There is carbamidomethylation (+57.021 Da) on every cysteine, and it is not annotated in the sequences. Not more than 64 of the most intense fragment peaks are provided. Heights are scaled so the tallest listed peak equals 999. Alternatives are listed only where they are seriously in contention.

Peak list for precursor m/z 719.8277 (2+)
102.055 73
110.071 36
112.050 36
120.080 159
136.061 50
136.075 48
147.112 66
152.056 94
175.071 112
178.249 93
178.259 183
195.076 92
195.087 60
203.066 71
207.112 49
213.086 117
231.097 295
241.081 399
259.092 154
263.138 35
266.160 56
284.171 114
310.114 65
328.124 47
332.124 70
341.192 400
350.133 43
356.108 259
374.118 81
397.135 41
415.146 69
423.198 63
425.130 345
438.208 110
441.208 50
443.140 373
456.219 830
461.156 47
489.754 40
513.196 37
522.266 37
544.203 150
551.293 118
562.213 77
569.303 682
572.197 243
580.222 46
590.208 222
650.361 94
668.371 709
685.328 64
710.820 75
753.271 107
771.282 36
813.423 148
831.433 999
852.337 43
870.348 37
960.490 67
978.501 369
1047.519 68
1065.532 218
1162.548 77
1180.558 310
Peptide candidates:
1. EEDSFYVIN[Deamidated]GHK: secure
Mass error: -0.3 ppm
Source protein: Acyl-CoA dehydrogenase family member 10 (ACAD10, Q6JQN1)
Organism: Homo sapiens
Stretches of unproven order: none
Explained peaks: a_1 102.06; imm. H 110.07; imm. F 120.08; imm. Y 136.08; y_1 147.11; DS-CO internal 175.07; GH internal 195.09; DS internal 203.07; a_2 231.10; b_2-H2O 241.08; b_2 259.09; YV internal 263.14; y_2-H2O 266.16; y_2 284.17; N[Deamidated]GH internal 310.11; DSF-H2O internal 332.12; y_3 341.19; DSF internal 350.13; b_3-H2O 356.11; b_3 374.12; IN[Deamidated]GH internal 423.20; y_4-H2O 438.21; b_4-H2O 443.14; y_4 456.22; y_8++ 489.75; DSFY internal 513.20; y_5 569.30; b_5-H2O 590.21; y_6 668.37; precursor-H2O++ 710.82; b_6-H2O 753.27; b_6 771.28; y_7 831.43; b_7-H2O 852.34; b_7 870.35; y_8 978.50; y_9-H2O 1047.52; y_9 1065.53; y_10-H2O 1162.55; y_10 1180.56

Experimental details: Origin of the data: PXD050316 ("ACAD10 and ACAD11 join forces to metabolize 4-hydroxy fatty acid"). In terms of species, the sample is from Homo sapiens. Experimental condition: material: cell lysate affinity pull-down; extract: anti-HA pull-down. Digested with trypsin. MS instrument: Orbitrap Fusion Lumos | fragmentation: HCD.